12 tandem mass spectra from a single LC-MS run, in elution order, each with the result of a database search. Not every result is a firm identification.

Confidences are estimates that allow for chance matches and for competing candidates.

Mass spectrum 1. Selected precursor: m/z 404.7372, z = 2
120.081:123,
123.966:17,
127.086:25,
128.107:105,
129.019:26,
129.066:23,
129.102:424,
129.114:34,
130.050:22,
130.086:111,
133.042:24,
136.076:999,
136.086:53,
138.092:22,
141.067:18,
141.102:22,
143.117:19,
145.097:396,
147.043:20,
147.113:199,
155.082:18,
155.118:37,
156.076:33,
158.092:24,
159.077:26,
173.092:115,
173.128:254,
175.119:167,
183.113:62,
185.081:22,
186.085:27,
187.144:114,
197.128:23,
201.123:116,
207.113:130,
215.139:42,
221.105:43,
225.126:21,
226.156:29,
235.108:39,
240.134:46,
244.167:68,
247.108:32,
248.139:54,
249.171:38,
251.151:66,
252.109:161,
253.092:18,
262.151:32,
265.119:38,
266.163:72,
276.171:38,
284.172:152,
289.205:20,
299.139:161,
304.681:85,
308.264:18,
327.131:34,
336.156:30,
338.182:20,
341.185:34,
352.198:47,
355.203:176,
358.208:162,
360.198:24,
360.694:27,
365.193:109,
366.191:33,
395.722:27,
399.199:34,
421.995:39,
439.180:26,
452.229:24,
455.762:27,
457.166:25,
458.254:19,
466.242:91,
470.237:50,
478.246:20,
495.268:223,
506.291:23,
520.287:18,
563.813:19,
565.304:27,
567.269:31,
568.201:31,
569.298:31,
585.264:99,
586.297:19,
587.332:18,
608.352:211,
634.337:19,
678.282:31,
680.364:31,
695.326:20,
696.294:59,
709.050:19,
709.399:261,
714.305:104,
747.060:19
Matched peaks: 147.113 is y_1, 244.167 is y_2, 358.208 is y_3, 495.268 is y_4, 248.139 is y_4 2+, 608.352 is y_5, 304.681 is y_5 2+, 709.399 is y_6, 355.203 is y_6 2+, 201.123 is b_2, 565.304 is b_5, 129.102 is y_1-H2O, 130.086 is y_1-NH3, 226.156 is y_2-H2O, 341.185 is y_3-NH3, 478.246 is y_4-NH3, 183.113 is b_2-H2O, 173.128 is a_2, 352.198 is int. TLH, 365.193 is int. LHN, 466.242 is int. TLHN
Peptide call: VTLHNPK
ID confidence: near certain, 99%
Modifications: none
Calculated monoisotopic mass: 807.4603 Da
Precursor error: -0.5 ppm
Explained intensity: 37%

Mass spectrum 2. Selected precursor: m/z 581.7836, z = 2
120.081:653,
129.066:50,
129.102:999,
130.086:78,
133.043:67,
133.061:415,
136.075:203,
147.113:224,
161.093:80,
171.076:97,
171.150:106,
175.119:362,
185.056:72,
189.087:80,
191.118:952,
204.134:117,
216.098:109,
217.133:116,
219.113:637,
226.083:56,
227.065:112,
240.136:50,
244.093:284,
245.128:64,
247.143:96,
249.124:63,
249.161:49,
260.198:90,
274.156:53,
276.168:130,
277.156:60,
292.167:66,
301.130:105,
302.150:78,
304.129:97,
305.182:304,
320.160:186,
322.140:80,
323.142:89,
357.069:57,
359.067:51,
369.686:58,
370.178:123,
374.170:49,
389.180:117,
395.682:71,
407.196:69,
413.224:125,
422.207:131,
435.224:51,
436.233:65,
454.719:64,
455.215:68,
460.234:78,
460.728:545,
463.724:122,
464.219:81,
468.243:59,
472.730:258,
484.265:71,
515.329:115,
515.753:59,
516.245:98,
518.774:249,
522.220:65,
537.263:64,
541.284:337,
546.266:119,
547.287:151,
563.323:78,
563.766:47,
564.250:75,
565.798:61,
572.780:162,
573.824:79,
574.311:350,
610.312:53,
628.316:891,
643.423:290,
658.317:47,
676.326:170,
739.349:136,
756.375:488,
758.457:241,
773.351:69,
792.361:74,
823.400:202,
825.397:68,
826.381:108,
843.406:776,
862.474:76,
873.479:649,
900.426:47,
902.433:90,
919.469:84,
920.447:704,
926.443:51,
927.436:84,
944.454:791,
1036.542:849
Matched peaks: 175.119 is y_1, 276.168 is y_2, 413.224 is y_3, 484.265 is y_4, 541.284 is y_5, 628.316 is y_6, 756.375 is y_7, 843.406 is y_8, 422.207 is y_8 2+, 944.454 is y_9, 472.730 is y_9 2+, 546.266 is y_10 2+, 219.113 is b_2, 320.160 is b_3, 407.196 is b_4, 610.312 is y_6-H2O, 739.349 is y_7-NH3, 369.686 is y_7-H2O 2+, 370.178 is y_7-NH3 2+, 825.397 is y_8-H2O, 826.381 is y_8-NH3, 926.443 is y_9-H2O, 927.436 is y_9-NH3, 463.724 is y_9-H2O 2+, 464.219 is y_9-NH3 2+, 537.263 is y_10-H2O 2+, 302.150 is b_3-H2O, 389.180 is b_4-H2O, 191.118 is a_2, 292.167 is a_3, 572.780 is prec-H2O 2+, 129.066 is int. GA, 161.093 is int. TS-CO, 171.076 is int. TS-H2O, 189.087 is int. TS, 216.098 is int. SQ, 249.124 is int. FT, 120.081 is imm(F)
Peptide call: AFTSQSGAHTR
ID confidence: near certain, 99%
Modifications: none
Calculated monoisotopic mass: 1161.5527 Da
Precursor error: -0.0 ppm
Explained intensity: 46%

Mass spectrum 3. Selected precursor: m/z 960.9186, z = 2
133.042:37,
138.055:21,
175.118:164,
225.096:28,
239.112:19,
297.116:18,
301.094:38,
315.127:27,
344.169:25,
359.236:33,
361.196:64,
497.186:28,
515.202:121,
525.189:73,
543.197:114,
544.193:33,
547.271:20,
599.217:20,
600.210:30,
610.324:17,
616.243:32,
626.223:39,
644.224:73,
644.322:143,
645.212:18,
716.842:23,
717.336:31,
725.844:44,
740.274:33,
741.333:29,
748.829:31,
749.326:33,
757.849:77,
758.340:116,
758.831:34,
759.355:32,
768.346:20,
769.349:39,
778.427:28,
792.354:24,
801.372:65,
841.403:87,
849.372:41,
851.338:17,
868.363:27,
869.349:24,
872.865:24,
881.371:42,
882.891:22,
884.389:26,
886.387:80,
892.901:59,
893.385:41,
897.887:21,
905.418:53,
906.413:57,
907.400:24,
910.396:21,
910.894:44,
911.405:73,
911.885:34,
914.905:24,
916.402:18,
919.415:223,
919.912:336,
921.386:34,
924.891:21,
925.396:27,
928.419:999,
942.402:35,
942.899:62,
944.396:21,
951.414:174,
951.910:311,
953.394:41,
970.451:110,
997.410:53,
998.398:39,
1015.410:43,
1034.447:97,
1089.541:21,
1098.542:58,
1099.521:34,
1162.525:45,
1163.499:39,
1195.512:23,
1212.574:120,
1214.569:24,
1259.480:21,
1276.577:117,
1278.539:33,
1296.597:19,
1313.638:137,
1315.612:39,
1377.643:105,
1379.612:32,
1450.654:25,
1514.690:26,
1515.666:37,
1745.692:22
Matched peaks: 175.118 is y_1, 361.196 is y_2, 547.271 is y_3, 644.322 is y_4, 905.418 is y_6, 1034.447 is y_7, 1162.525 is y_8, 1276.577 is y_9, 1377.643 is y_10, 1514.690 is y_11, 757.849 is y_11 2+, 801.372 is y_12 2+, 881.371 is y_13 2+, 924.891 is y_14 2+, 543.197 is b_5, 886.387 is b_8, 1015.410 is b_9, 1745.692 is b_14, 344.169 is y_2-NH3, 741.333 is y_5-NH3, 841.403 is y_6-CH4SO, 970.451 is y_7-CH4SO, 1098.542 is y_8-CH4SO, 1313.638 is y_10-CH4SO, 725.844 is y_11-CH4SO 2+, 749.326 is y_11-NH3 2+, 792.354 is y_12-H2O 2+, 872.865 is y_13-NH3 2+, 892.901 is y_14-CH4SO 2+, 916.402 is y_14-NH3 2+, 301.094 is b_3-H2O, 525.189 is b_5-H2O, 626.223 is b_6-H2O, 740.274 is b_7-H2O, 868.363 is b_8-H2O, 869.349 is b_8-NH3, 997.410 is b_9-H2O, 998.398 is b_9-NH3, 1259.480 is b_11-NH3, 515.202 is a_5, 928.419 is prec-CH4SO 2+, 951.414 is prec-H2O 2+, 951.910 is prec-NH3 2+, 133.042 is imm(C(cam)), 925.396 is y_14 2+ isotope
Peptide call: ASC[Carbamidomethyl]SHTNKEM[Oxidation]NPWWR isolated at M+1
ID confidence: near certain, 99%
Modifications: carbamidomethylation on C3 and oxidation on M10
Calculated monoisotopic mass: 1918.8203 Da
Explained intensity: 62%

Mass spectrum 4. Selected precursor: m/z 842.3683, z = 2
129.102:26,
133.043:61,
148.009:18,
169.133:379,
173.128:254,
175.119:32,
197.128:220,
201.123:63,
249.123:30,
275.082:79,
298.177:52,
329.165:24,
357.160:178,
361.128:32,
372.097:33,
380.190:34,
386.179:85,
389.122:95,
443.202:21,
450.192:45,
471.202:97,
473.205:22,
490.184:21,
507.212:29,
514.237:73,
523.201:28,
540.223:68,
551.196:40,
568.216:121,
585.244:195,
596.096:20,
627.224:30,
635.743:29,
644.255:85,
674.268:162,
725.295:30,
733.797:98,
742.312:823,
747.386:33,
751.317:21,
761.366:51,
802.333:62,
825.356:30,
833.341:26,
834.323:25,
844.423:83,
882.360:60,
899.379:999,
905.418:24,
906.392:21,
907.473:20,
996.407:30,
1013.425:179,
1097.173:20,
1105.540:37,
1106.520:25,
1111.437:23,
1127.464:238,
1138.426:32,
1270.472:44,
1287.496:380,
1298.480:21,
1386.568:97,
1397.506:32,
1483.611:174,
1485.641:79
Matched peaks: 175.119 is y_1, 386.179 is y_4, 514.237 is y_5, 674.268 is y_6, 802.333 is y_7, 899.379 is y_8, 450.192 is y_8 2+, 1013.425 is y_9, 507.212 is y_9 2+, 1127.464 is y_10, 1287.496 is y_11, 644.255 is y_11 2+, 1386.568 is y_12, 1483.611 is y_13, 742.312 is y_13 2+, 201.123 is b_2, 298.177 is b_3, 882.360 is y_8-NH3, 1270.472 is y_11-NH3, 635.743 is y_11-NH3 2+, 733.797 is y_13-NH3 2+, 173.128 is a_2, 169.133 is int. PV-CO, 197.128 is int. PV, 275.082 is int. C[Carbamidomethyl]N, 357.160 is int. PVC[Carbamidomethyl], 389.122 is int. C[Carbamidomethyl]NN, 471.202 is int. PVC[Carbamidomethyl]N, 585.244 is int. PVC[Carbamidomethyl]NN, 133.043 is imm(C(cam))
Peptide call: SIPVC[Carbamidomethyl]NNPQC[Carbamidomethyl]QN[Ammonia-loss]GGR
ID confidence: likely, 65%
Lower-ranked matches: SIPVC[Carbamidomethyl]NNPQC[Carbamidomethyl]Q[Ammonia-loss]NGGR (long shot, 10%)
Positional isomers that this scan does not fully resolve.

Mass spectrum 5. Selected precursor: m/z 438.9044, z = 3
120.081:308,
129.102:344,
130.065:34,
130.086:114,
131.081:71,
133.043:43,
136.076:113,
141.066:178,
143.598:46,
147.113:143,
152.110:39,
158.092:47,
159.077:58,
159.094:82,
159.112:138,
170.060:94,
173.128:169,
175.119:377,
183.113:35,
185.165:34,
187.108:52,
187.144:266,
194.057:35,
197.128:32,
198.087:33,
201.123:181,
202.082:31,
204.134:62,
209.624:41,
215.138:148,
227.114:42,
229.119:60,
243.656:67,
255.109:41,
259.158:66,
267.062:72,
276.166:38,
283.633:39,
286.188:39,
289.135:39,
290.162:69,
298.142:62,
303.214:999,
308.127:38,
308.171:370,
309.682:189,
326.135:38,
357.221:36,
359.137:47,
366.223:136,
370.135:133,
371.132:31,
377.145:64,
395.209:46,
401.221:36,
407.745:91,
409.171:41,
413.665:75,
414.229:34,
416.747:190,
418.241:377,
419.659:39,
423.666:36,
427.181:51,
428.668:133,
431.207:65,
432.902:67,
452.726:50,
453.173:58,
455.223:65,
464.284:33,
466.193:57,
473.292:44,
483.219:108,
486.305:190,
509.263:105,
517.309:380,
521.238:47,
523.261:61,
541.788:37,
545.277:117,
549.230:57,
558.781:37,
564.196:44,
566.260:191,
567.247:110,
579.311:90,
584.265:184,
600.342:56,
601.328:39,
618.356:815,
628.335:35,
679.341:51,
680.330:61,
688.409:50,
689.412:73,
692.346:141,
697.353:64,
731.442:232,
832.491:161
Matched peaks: 175.119 is y_1, 303.214 is y_2, 152.110 is y_2 2+, 418.241 is y_3, 209.624 is y_3 2+, 517.309 is y_4, 259.158 is y_4 2+, 618.356 is y_5, 309.682 is y_5 2+, 731.442 is y_6, 366.223 is y_6 2+, 832.491 is y_7, 416.747 is y_7 2+, 473.292 is y_8 2+, 159.077 is b_2, 370.135 is b_4, 483.219 is b_5, 584.265 is b_6, 697.353 is b_7, 158.092 is y_1-NH3, 286.188 is y_2-NH3, 143.598 is y_2-NH3 2+, 600.342 is y_5-H2O, 601.328 is y_5-NH3, 357.221 is y_6-H2O 2+, 407.745 is y_7-H2O 2+, 464.284 is y_8-H2O 2+, 141.066 is b_2-H2O, 255.109 is b_3-H2O, 466.193 is b_5-NH3, 566.260 is b_6-H2O, 679.341 is b_7-H2O, 680.330 is b_7-NH3, 131.081 is a_2, 455.223 is a_5, 432.902 is prec-H2O 3+, 173.128 is int. TV-CO, 183.113 is int. TV-H2O, 187.144 is int. LT-CO, 197.128 is int. LT-H2O, 201.123 is int. TV, 215.138 is int. LT
Peptide call: GTND[Dehydrated]LTLTVDKR
ID confidence: likely, 65%
Lower-ranked matches: GT[Dehydrated]NDLTLTVDKR (long shot, 20%)
Positional isomers that this scan does not fully resolve.

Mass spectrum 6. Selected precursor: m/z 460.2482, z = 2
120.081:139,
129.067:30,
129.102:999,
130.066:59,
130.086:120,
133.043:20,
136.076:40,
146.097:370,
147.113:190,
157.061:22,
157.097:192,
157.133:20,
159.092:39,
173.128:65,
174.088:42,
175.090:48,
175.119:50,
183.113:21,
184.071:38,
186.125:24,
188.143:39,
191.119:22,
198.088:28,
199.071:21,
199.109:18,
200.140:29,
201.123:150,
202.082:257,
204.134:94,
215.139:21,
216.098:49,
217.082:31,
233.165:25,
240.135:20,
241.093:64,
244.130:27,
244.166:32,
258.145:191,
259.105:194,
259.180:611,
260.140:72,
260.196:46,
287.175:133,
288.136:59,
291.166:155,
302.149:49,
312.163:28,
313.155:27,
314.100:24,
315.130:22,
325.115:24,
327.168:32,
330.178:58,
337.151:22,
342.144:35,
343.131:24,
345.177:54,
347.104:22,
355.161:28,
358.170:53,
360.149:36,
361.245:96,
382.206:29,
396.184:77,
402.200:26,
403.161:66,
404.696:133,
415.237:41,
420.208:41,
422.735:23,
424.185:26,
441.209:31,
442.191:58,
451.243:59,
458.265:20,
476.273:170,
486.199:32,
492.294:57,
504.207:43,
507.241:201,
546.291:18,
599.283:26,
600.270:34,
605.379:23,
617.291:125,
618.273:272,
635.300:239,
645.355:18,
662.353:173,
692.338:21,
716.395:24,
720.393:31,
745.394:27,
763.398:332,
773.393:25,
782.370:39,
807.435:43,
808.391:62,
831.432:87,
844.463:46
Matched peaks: 147.113 is y_1, 260.196 is y_2, 361.245 is y_3, 476.273 is y_4, 662.353 is y_5, 763.398 is y_6, 382.206 is y_6 2+, 157.097 is b_2, 258.145 is b_3, 130.086 is y_1-NH3, 458.265 is y_4-H2O, 745.394 is y_6-H2O, 844.463 is y_7-H2O, 422.735 is y_7-H2O 2+, 240.135 is b_3-H2O, 129.102 is a_2, 451.243 is prec-H2O 2+, 403.161 is int. TWD, 504.207 is int. TWDT, 159.092 is imm(W)
Peptide call: GVTWDTLK
ID confidence: near certain, 99%
Modifications: none
Calculated monoisotopic mass: 918.4811 Da
Precursor error: +0.8 ppm
Explained intensity: 34%

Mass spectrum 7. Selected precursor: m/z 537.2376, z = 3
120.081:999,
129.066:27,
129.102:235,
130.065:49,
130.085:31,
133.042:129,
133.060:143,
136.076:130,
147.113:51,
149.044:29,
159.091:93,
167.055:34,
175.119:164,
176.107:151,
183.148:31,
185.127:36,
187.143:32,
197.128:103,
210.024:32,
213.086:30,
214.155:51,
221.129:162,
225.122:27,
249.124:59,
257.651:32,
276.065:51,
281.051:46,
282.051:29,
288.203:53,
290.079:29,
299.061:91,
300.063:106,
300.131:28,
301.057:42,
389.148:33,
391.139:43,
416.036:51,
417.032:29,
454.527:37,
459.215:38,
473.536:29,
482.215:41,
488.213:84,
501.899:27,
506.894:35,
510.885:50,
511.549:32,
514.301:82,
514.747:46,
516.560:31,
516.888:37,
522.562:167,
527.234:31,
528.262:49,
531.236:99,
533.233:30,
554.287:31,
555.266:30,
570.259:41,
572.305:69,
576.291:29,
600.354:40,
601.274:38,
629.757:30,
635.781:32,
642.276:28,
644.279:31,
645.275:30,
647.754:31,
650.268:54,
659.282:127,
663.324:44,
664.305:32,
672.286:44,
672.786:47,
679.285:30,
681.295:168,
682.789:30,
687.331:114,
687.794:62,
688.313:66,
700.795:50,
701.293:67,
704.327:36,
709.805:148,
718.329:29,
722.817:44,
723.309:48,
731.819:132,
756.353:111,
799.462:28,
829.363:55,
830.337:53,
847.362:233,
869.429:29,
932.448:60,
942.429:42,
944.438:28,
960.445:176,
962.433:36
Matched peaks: 175.119 is y_1, 288.203 is y_2, 601.274 is y_11 2+, 681.295 is y_12 2+, 731.819 is y_13 2+, 488.213 is y_13 3+, 249.124 is b_2, 672.286 is y_12-H2O 2+, 672.786 is y_12-NH3 2+, 722.817 is y_13-H2O 2+, 723.309 is y_13-NH3 2+, 391.139 is b_3-H2O, 221.129 is a_2, 531.236 is prec-H2O 3+, 120.081 is imm(F), 133.042 is imm(C(cam)), 136.076 is imm(Y)
Peptide call: FTC[Carbamidomethyl]ETGYISGPAIR with a calcium ion in place of two protons (+37.947 Da); the site is not settled
ID confidence: long shot, 30%

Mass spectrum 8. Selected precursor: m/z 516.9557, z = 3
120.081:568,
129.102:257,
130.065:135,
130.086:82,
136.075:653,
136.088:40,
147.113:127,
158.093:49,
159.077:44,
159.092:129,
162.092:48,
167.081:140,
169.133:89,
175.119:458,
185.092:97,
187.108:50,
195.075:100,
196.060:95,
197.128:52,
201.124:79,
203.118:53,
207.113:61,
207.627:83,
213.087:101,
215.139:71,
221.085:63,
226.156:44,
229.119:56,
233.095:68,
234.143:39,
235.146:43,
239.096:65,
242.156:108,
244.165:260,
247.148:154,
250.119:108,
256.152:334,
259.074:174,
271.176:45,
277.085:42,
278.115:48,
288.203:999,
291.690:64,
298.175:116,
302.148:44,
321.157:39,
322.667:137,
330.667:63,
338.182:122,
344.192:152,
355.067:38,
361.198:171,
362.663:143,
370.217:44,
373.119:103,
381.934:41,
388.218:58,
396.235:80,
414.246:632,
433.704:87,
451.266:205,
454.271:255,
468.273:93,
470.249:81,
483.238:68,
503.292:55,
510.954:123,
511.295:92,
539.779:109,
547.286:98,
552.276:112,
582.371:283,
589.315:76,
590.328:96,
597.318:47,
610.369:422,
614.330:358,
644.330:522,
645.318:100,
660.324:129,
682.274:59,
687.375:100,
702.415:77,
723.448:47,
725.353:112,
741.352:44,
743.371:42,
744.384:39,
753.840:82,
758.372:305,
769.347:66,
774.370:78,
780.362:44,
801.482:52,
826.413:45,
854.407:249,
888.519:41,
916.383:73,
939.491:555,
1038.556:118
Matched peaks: 175.119 is y_1, 338.182 is y_2, 451.266 is y_3, 614.330 is y_4, 743.371 is y_5, 826.413 is y_6, 939.491 is y_7, 470.249 is y_7 2+, 1038.556 is y_8, 414.246 is b_4, 207.627 is b_4 2+, 511.295 is b_5, 256.152 is b_5 2+, 610.369 is b_6, 723.448 is b_7, 468.273 is b_9 2+, 158.093 is y_1-NH3, 321.157 is y_2-NH3, 725.353 is y_5-H2O, 396.235 is b_4-H2O, 247.148 is b_5-H2O 2+, 582.371 is a_6, 510.954 is prec-H2O 3+, 298.175 is int. VTP, 136.075 is imm(Y)
Peptide call: GRVTPVLT[Dehydrated]EYLYR
ID confidence: very likely, 85%
Modifications: dehydration on T8
Calculated monoisotopic mass: 1547.8460 Da
Precursor error: -0.5 ppm
Explained intensity: 38%

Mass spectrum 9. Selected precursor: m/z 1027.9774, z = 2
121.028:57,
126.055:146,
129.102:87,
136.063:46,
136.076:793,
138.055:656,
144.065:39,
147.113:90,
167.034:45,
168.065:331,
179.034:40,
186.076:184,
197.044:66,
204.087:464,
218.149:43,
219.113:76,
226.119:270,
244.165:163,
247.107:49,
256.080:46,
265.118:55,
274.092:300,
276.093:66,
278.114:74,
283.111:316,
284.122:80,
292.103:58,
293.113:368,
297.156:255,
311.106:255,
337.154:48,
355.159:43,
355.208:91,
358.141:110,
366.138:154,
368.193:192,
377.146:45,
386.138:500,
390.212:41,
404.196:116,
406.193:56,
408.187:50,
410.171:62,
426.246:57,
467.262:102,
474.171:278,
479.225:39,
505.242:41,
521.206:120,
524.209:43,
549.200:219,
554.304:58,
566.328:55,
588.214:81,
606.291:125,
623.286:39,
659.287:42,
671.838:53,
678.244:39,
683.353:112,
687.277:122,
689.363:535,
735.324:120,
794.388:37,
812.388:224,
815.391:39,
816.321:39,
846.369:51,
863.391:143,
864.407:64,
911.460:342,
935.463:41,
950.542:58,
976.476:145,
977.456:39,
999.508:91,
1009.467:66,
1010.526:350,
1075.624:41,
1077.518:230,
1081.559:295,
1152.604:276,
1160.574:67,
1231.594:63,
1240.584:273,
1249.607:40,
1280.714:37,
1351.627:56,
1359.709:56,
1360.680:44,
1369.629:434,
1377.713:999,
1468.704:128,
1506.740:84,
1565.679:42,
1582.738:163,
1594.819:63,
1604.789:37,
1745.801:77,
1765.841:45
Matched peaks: 147.113 is y_1, 218.149 is y_2, 355.208 is y_3, 426.246 is y_4, 554.304 is y_5, 683.353 is y_6, 812.388 is y_7, 911.460 is y_8, 1010.526 is y_9, 1081.559 is y_10, 1152.604 is y_11, 1377.713 is y_13, 689.363 is y_13 2+, 1506.740 is y_14, 386.138 is b_3, 549.200 is b_4, 678.244 is b_5, 129.102 is y_1-H2O, 1359.709 is y_13-H2O, 1360.680 is y_13-NH3, 358.141 is a_3, 521.206 is a_4, 297.156 is int. PQA, 355.159 is int. EPQ, 368.193 is int. PQAA, 467.262 is int. PQAAV, 566.328 is int. PQAAVV, 136.076 is imm(Y)
Peptide call: C[Pyro-carbamidomethyl]EIYEPQAAVVEEQAHAK
ID confidence: likely, 65%

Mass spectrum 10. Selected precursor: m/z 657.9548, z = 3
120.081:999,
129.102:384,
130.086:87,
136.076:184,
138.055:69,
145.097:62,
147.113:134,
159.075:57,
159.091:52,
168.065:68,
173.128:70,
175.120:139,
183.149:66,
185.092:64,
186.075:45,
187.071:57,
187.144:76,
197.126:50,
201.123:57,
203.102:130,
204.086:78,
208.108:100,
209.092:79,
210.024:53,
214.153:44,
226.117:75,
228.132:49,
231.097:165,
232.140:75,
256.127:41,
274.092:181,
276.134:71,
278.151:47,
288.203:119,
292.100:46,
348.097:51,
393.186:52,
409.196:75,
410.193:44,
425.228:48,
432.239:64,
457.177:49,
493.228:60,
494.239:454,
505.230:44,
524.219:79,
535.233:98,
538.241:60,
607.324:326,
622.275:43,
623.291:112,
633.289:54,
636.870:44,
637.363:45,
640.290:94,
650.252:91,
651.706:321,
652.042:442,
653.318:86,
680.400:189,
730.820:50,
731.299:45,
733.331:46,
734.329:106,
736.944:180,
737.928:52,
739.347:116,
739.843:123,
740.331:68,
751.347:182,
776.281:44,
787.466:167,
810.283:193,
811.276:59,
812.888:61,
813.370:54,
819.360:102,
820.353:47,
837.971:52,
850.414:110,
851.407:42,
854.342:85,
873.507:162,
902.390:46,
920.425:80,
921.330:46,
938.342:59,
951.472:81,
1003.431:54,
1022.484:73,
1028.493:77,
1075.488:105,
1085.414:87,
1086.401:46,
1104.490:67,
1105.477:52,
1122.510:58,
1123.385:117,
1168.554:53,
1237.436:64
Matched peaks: 175.120 is y_1, 393.186 is y_3, 494.239 is y_4, 607.324 is y_5, 425.228 is y_7 2+, 653.318 is y_11 2+, 739.347 is y_13 2+, 812.888 is y_14 2+, 348.097 is b_3, 1123.385 is b_10, 1237.436 is b_11, 730.820 is b_13-H2O 2+, 731.299 is b_13-NH3 2+, 120.081 is imm(F), 739.843 is y_13 2+ isotope
Peptide call: C[Pyro-carbamidomethyl]GFFGDHGFDNKITSMR
ID confidence: likely, 70%

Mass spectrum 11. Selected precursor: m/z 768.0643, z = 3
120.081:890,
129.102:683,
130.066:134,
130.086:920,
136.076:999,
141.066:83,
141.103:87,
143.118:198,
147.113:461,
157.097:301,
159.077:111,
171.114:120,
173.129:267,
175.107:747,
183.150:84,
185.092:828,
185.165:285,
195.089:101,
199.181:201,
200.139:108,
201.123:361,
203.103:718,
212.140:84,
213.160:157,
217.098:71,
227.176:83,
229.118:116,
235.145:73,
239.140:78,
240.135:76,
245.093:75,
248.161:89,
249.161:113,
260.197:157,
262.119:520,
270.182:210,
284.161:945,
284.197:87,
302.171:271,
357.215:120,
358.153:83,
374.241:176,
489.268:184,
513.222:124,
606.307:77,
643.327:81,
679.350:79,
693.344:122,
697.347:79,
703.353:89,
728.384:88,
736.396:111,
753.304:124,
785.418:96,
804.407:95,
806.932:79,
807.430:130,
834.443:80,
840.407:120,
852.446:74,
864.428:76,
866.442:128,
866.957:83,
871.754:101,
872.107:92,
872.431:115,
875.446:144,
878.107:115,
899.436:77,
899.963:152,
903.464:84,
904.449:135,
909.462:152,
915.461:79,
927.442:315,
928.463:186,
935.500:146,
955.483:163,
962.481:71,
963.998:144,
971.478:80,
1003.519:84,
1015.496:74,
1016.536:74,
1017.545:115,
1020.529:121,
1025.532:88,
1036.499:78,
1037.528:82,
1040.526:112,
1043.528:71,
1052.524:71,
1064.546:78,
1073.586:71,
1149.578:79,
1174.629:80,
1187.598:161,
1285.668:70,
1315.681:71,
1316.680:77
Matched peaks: 147.113 is y_1, 248.161 is y_2, 606.307 is y_6, 693.344 is y_7, 840.407 is y_8, 927.442 is y_9, 1040.526 is y_10, 1187.598 is y_11, 1315.681 is y_12, 806.932 is y_15 2+, 899.963 is y_17 2+, 963.998 is y_18 2+, 1020.529 is y_19 2+, 262.119 is b_2, 129.102 is y_1-H2O, 130.086 is y_1-NH3, 302.171 is y_3-NH3, 955.483 is y_18-NH3 2+, 245.093 is b_2-NH3, 679.350 is b_12-NH3 2+, 120.081 is imm(F), 807.430 is y_15 2+ isotope, 1316.680 is y_12 isotope
Peptide call: FNIQADSPIKFLSFSTEGATK isolated at M+1
ID confidence: near certain, 99%
Modifications: none
Calculated monoisotopic mass: 2300.1689 Da
Explained intensity: 32%

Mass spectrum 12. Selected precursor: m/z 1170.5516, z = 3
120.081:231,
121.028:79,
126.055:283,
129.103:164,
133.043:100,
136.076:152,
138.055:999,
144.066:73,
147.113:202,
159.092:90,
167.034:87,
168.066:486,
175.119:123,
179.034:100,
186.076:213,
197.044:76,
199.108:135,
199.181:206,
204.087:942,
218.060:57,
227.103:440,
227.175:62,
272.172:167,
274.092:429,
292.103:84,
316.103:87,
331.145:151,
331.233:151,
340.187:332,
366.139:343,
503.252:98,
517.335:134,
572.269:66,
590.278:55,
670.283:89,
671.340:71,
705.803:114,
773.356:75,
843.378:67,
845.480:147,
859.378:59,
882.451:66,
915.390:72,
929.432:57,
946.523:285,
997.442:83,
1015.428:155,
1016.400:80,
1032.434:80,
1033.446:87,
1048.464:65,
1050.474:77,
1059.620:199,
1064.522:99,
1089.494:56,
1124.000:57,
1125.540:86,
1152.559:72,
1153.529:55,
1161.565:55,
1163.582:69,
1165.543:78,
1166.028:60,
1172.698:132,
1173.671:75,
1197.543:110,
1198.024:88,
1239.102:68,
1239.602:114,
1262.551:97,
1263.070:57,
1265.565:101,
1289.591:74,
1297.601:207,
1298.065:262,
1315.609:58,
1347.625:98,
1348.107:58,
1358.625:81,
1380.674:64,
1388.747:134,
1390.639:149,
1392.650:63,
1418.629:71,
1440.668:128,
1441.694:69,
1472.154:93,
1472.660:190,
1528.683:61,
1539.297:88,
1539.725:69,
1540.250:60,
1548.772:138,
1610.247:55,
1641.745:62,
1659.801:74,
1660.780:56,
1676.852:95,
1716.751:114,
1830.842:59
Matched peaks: 147.113 is y_1, 331.233 is y_3, 517.335 is y_5, 845.480 is y_8, 946.523 is y_9, 1059.620 is y_10, 1172.698 is y_11, 1388.747 is y_13, 1548.772 is y_14, 1676.852 is y_15, 1239.102 is y_23 2+, 1032.434 is b_8, 129.103 is y_1-H2O, 1659.801 is y_15-NH3, 1015.428 is b_8-NH3, 133.043 is imm(C(cam)), 159.092 is imm(W), 1033.446 is b_8 isotope, 1239.602 is y_23 2+ isotope
Peptide call: WWC[Carbamidomethyl]NNGLTPTSNAC[Carbamidomethyl]GIQC[Carbamidomethyl]SELLTNDVSVAIK isolated at M+1
ID confidence: very likely, 90%
Modifications: carbamidomethylation on C3, carbamidomethylation on C14 and carbamidomethylation on C18
Calculated monoisotopic mass: 3507.6221 Da
Explained intensity: 19%

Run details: Sample species: Dicentrarchus labrax. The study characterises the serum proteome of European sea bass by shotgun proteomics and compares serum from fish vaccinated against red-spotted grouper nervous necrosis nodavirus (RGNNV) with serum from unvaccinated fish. Sample details: material: blood serum. Proteins were cut into peptides with trypsin. Acquisition was done on Orbitrap Exploris 480.